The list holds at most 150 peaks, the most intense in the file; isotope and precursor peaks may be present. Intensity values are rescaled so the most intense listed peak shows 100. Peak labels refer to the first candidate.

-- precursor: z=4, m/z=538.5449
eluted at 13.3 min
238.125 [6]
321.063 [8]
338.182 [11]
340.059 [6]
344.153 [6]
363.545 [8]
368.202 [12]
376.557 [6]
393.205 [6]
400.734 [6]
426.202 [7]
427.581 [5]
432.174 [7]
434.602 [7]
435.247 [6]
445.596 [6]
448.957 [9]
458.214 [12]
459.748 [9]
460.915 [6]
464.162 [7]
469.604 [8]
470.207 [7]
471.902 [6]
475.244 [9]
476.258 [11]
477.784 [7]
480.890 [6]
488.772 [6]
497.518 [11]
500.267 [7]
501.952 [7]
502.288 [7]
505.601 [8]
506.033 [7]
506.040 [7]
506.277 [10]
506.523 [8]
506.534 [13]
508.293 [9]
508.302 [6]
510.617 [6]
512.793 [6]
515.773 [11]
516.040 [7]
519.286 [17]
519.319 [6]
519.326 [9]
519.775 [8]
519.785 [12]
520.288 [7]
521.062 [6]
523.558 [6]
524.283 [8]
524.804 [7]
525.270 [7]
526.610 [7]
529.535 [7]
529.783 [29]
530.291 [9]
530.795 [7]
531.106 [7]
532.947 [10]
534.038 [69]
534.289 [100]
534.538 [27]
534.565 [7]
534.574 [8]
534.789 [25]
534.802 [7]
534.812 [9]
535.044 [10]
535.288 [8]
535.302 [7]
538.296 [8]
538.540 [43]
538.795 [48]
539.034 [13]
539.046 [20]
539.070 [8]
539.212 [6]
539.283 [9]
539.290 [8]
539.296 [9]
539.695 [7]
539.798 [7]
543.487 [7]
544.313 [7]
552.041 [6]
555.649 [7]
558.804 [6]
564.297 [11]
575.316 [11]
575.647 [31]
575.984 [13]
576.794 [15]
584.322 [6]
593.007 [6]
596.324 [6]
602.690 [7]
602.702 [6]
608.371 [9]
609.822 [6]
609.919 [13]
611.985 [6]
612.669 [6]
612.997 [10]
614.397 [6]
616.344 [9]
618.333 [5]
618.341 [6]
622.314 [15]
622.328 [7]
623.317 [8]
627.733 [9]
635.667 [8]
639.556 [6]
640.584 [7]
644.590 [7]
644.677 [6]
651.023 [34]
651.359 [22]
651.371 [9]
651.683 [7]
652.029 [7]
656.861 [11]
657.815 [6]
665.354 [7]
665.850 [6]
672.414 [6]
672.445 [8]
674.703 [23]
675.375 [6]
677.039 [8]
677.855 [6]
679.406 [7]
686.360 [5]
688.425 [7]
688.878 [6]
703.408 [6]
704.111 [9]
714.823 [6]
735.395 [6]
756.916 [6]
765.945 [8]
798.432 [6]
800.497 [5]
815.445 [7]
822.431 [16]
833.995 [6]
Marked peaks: y2 (338.182) | y3 (475.244) | y3^2+ (238.125) | y4 (622.314) | y5 (735.395) | y5^2+ (368.202) | y6 (822.431) | y8^2+ (519.286) | y9^2+ (576.794) | y13^2+ (798.432) | y14^3+ (575.316) | y16^3+ (651.023) | y17^3+ (674.703) | y17^4+ (506.277) | b12^2+ (665.354) | b14^3+ (510.617) | y3-NH3 (458.214) | b12-NH3^2+ (656.861) | b14-NH3^2+ (756.916) | p-H2O^4+ (534.038) | p-NH3^4+ (534.289) | p^4+ (538.540) | y17^4+ isotope (506.523) | p-NH3^4+ isotope (534.538) | p-NH3^4+ 2nd isotope (534.789) | p-NH3^4+ 3rd isotope (535.044) | p^4+ isotope (538.795) | p^4+ 2nd isotope (539.046) | y4 isotope (623.317) | y16^3+ isotope (651.359) | b12^2+ isotope (665.850)
Candidate: EAVQKSRTVDSKSLFHYR
ID confidence: 90%
Mods: none
Molecular formula: C94H151N29O29
Calculated mass: 2150.1232 Da
Matched intensity: 40%
Backbone bonds with an ion: 11 of 17
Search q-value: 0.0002
Organism: Mus musculus
Neutral mass: 2150.150 Da
Residues the ladder does not order: V3-Q4, S6-V9, S11-K12, Y17-R18

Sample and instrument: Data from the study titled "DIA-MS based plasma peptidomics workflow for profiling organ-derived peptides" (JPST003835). This one is from Mus musculus. Conditions of this sample: material: liver; extract: endogenous peptide extract. No enzymatic digestion preceded the measurement of these peptides. Instrument | timsTOF HT.